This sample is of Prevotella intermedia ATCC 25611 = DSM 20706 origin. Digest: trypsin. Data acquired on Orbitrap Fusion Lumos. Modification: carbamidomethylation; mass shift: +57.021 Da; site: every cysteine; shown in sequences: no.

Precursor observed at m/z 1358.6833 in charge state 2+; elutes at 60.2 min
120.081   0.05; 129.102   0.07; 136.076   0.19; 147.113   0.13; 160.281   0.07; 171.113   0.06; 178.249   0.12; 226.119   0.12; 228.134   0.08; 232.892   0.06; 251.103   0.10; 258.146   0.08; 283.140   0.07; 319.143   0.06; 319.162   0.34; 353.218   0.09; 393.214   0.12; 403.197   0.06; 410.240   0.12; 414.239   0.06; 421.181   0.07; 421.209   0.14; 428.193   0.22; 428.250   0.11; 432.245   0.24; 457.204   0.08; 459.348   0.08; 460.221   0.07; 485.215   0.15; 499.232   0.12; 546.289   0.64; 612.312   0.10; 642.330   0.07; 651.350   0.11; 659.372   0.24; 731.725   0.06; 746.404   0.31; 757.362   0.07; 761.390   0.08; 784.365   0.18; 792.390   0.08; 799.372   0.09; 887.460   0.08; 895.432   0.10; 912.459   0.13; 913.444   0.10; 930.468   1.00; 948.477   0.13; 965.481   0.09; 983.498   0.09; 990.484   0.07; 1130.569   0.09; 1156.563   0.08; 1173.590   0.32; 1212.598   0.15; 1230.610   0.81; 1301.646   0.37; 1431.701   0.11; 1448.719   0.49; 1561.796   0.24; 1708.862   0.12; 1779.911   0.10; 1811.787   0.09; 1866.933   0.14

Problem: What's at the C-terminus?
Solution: Lysine, symbol K.

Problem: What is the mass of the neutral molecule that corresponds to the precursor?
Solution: 2715.352 Da. Working: subtract the proton mass 1.00728 from the m/z, then multiply by 2.

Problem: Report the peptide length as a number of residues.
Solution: 26 residues in total.

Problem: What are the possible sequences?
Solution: YSIGLGSTASAFLFAGPQW(+15.99)SINIGDK (90%)

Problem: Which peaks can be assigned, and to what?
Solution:
m/z 120.081: F immonium
m/z 129.102: y1-H2O
m/z 136.076: Y immonium
m/z 147.113: y1
m/z 171.113: internal IG
m/z 226.119: internal PQ
m/z 228.134: internal IN
m/z 251.103: b2
m/z 258.146: internal SIG
m/z 283.140: internal GPQ
m/z 319.162: y3
m/z 393.214: a4
m/z 403.197: b4-H2O
m/z 414.239: y4-H2O
m/z 421.209: b4
m/z 428.193: internal PQW(+15.99)
m/z 428.250: internal SINI
m/z 432.245: y4
m/z 485.215: internal GPQW(+15.99)
m/z 546.289: y5
m/z 659.372: y6
m/z 746.404: y7
m/z 930.468: y8-H2O
m/z 948.477: y8
m/z 990.484: b11-H2O
m/z 1156.563: y10-NH3
m/z 1173.590: y10
m/z 1212.598: y11-H2O
m/z 1230.610: y11
m/z 1301.646: y12
m/z 1431.701: y13-NH3
m/z 1448.719: y13
m/z 1561.796: y14
m/z 1708.862: y15
m/z 1779.911: y16
m/z 1866.933: y17

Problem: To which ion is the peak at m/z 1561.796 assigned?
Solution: Peak at m/z 1561.796, assigned y14: the last 14 residues (LFAGPQWSINIGDK), charge 1+.